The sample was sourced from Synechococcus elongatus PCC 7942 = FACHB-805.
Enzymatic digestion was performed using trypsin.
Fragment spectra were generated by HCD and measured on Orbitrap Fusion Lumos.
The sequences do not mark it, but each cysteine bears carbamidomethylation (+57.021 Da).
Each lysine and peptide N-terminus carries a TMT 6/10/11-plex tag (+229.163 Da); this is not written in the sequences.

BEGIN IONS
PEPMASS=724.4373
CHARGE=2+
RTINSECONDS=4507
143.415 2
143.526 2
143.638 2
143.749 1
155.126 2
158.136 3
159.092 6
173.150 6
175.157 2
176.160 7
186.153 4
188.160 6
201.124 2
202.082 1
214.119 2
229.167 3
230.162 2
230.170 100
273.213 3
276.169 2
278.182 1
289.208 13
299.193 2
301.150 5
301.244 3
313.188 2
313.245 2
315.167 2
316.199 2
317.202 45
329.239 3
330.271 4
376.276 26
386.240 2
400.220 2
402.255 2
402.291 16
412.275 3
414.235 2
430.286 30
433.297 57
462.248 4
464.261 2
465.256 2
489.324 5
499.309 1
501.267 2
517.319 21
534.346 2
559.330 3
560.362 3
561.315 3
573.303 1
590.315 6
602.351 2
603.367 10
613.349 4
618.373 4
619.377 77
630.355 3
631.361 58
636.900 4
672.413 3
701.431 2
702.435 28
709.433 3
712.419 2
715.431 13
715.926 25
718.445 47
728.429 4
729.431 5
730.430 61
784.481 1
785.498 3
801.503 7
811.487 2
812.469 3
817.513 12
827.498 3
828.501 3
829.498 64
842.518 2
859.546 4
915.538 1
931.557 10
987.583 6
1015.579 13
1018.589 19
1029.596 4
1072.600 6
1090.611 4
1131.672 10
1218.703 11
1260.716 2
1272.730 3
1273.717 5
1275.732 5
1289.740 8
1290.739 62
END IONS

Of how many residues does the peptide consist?
9 amino acid residues.

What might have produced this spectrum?
SLSNVVWGK
How sure: 99%

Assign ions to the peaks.
Imm-W (159.092), internal LS (201.124), internal SN (202.082), internal NV (214.119), cleaved tag (230.170), a1 (289.208), internal SNV (301.150), internal NVV (313.188), internal LSN (315.167), b1 (317.202), y1 (376.276), internal SNVV (400.220), a2 (402.291), b2-H2O (412.275), internal LSNV (414.235), b2 (430.286), y2 (433.297), a3 (489.324), b3-H2O (499.309), b3 (517.319), y3-NH3 (602.351), a4 (603.367), b4-H2O (613.349), y3 (619.377), b4 (631.361), a5 (702.435), b5-H2O (712.419), parent-H2O++ (715.431), parent-NH3++ (715.926), y4 (718.445), b5 (730.430), a6 (801.503), b6-H2O (811.487), b6-NH3 (812.469), y5 (817.513), b6 (829.498), y6 (931.557), a7 (987.583), b7 (1015.579), y7 (1018.589), b8 (1072.600), y8 (1131.672)

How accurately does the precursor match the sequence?
With a calculated m/z of 724.4373, the error comes to 0.0 ppm.

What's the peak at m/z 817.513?
m/z 817.513 = y5; the last 5 residues (VVWGK), charge 1+.

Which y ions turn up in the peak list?
y1, y2, y3, y4, y5, y6, y7 and y8.